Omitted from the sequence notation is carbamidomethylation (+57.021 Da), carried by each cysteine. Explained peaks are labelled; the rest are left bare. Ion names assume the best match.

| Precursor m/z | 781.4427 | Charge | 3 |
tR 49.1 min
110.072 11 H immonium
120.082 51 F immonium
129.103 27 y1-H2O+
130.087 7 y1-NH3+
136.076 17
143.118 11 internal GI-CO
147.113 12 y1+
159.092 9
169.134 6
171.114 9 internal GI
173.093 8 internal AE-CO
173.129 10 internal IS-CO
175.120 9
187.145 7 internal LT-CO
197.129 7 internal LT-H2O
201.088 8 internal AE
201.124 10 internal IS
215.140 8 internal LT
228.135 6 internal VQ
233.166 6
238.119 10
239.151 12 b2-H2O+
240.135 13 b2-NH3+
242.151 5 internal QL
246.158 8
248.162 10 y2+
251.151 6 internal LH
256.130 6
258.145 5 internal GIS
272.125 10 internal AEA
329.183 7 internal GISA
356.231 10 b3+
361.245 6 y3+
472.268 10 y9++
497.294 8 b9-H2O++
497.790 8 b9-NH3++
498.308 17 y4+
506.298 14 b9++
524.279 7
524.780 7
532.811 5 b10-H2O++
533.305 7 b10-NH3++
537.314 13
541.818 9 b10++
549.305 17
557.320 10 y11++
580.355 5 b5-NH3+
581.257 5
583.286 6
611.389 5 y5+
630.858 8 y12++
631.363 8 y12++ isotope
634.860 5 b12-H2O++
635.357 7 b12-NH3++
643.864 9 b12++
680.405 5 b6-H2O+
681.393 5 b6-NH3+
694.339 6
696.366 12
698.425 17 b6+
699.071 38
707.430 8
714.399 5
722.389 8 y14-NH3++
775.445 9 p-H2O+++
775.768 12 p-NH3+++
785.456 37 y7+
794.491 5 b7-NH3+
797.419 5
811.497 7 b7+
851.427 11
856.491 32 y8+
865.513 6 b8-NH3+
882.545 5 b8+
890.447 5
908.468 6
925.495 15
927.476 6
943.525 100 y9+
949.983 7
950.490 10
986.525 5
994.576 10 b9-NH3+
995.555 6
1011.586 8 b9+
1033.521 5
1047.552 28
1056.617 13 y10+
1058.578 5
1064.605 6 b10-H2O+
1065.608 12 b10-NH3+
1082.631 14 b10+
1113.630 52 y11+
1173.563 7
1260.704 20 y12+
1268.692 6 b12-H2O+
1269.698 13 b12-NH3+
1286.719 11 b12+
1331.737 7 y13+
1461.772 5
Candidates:
  QKVQLTIAEAFGISASSLHLTK | almost certain
Formula: C105H176N28O32
Calculated monoisotopic mass: 2341.3005 Da
Share of listed intensity explained: 72%
Protein: 2-oxoglutarate and iron-dependent oxygenase domain-containing protein 3 (OGFOD3, Q6PK18)
Position in protein: 186-207
Organism: Homo sapiens
Observed mass: 2341.306 Da
Residues whose order the peaks leave open: Q1-V3, Q4-T6

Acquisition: Sample species: Homo sapiens. Enzyme: trypsin. Peptides were fragmented with HCD.